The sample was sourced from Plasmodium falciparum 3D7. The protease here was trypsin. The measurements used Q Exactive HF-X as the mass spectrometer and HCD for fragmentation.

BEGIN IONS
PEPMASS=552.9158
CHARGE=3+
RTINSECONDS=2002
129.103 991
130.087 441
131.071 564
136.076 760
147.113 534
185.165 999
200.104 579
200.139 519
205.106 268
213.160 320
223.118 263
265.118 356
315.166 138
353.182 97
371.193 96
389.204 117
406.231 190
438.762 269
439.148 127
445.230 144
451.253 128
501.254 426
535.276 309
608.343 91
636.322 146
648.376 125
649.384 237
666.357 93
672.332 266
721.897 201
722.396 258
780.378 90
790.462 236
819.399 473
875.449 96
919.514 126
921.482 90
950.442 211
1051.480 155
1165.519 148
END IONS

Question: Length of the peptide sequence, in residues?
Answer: 14 amino acid residues.

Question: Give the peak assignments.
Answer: y1 at 147.113 | y4 at 406.231 | y5 at 535.276 | y6 at 672.332 | y7 at 819.399 | y8 at 950.442 | y9 at 1051.480 | b2 at 200.104 | y1-18 at 129.103 | y1-17 at 130.087 | y2-18 at 200.139 | y4-17 at 389.204 | imm Y at 136.076

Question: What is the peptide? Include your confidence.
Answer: {"AQEYNTMFHETSAK": "99%"}

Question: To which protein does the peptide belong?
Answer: Ras-related protein Rab-6 (PF3D7_1144900, Q8IHR8), residues 143 to 156.